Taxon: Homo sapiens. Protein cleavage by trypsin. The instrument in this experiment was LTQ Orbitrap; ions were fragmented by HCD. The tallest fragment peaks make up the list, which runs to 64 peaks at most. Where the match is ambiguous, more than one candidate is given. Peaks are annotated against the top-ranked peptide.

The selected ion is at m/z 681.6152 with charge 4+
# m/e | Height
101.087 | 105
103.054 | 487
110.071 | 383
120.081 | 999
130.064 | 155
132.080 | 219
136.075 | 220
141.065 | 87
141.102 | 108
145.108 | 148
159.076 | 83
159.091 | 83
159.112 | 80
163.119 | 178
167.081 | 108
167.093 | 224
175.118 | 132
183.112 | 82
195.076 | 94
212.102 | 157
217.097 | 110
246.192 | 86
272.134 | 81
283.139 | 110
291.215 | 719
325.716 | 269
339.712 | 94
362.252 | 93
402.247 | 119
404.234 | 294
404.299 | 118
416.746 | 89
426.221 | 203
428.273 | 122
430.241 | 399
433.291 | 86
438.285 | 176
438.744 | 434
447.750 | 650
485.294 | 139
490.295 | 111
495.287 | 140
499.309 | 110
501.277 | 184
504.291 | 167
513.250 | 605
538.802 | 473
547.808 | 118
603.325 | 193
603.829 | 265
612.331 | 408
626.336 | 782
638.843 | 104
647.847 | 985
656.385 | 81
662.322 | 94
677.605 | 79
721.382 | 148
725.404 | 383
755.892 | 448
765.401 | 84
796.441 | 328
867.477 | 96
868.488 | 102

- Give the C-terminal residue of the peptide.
  Arginine, R.

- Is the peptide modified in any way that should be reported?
  Yes. The peptide carries the following: an iTRAQ 4-plex tag on the N-terminus and an iTRAQ 4-plex tag on K1.

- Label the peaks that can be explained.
  175.118 y1
426.221 y3
513.250 y4
626.336 y5
725.404 y6
796.441 y7
867.477 y8
339.712 b3(2+)
404.234 b4(2+)
447.750 b5(2+)
504.291 b6(2+)
547.808 b7(2+)
612.331 b8(2+)
647.847 b9(2+)
721.382 b10(2+)
272.134 y2-17
438.744 b5-18(2+)
495.287 b6-18(2+)
538.802 b7-18(2+)
603.325 b8-18(2+)
638.843 b9-18(2+)
755.892 b11-18(2+)
141.065 AS-18 internal
159.076 AS internal
110.071 imm(H)
120.081 imm(F)
145.108 intact tag
603.829 b8-18(2+) isotope
868.488 y8 isotope

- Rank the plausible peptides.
  [iTRAQ4plex]-K[iTRAQ4plex]NFESLSEAFSVASAAAVLSHNR (prob. 99%)

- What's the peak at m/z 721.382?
  At m/z 721.382: b10(2+), corresponding to the first 10 residues (KNFESLSEAF), charge 2+.